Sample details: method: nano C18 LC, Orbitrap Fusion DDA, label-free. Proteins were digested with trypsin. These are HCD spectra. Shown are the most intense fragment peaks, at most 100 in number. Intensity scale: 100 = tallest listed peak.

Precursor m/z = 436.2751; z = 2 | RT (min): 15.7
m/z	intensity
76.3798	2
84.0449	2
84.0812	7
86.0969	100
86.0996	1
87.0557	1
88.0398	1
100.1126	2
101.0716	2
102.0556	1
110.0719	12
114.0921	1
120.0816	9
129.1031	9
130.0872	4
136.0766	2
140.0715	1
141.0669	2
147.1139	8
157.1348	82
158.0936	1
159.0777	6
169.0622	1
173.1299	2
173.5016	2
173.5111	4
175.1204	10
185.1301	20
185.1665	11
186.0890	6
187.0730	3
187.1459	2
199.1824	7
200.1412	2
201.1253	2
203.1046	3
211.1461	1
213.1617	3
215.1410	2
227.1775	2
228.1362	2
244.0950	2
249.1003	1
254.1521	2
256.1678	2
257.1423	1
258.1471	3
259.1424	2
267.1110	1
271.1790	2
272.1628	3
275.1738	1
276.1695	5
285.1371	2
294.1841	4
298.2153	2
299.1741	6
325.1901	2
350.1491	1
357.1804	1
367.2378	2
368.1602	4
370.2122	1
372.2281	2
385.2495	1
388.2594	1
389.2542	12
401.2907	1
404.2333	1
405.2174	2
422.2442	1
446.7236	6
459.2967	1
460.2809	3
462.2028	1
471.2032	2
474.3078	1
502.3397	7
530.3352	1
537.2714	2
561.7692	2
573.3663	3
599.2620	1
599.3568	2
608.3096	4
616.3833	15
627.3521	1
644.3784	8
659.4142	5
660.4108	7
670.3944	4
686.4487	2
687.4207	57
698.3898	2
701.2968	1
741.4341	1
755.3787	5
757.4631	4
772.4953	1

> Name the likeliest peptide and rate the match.
#1 AIANILTR: 99%

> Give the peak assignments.
y1 (175.12), y2 (276.17), y3 (389.25), y4 (502.34), y5 (616.38), y6 (687.42), b2 (185.13), b3 (256.17), b4 (370.21), y1-NH3 (158.09), y2-NH3 (259.14), y3-NH3 (372.23), y5-NH3 (599.36), y6-NH3 (670.39), a2 (157.13), int(AN) (186.09), int(LT-CO) (187.15), int(IL-CO) (199.18), int(NI-CO) (200.14), int(LT) (215.14), int(IL) (227.18), int(NI) (228.14), int(IAN) (299.17), imm L/I (86.10), imm N (87.06)

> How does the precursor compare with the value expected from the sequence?
The calculated m/z equals 436.2716; accordingly, the error equals +8.0 ppm.

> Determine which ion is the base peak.
The peak at m/z 86.0969 is the ion imm L/I, which here means the immonium ion of leucine or isoleucine.